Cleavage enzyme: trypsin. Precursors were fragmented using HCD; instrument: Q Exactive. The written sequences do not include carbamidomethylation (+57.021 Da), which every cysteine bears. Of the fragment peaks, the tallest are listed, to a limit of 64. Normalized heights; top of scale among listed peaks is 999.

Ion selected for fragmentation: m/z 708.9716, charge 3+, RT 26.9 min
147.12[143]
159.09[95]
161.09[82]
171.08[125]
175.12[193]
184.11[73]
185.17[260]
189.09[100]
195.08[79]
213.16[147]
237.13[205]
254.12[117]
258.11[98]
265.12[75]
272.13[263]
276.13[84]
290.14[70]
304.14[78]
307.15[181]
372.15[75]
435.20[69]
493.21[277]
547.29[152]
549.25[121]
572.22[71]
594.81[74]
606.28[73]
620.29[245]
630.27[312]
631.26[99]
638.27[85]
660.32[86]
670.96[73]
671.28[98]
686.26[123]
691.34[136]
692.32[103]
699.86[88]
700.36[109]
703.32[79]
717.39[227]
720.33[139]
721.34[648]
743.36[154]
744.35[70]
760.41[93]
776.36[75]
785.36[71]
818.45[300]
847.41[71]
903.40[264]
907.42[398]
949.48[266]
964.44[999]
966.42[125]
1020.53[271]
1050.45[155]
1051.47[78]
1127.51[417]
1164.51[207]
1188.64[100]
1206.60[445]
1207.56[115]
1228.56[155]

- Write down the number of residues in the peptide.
  17 residues.

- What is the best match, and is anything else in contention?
  NPCNAEFQNFCIHGECK (confident)

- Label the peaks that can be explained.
  147.12 = y1; 184.11 = a2; 195.08 = b2-NH3; 307.15 = y2; 493.21 = y4; 572.22 = internal PCNAE; 630.27 = y5; 638.27 = y10-NH3²⁺; 670.96 = y16³⁺; 686.26 = b6; 720.33 = y11²⁺; 743.36 = y6; 903.40 = y7; 1050.45 = y8; 1164.51 = y9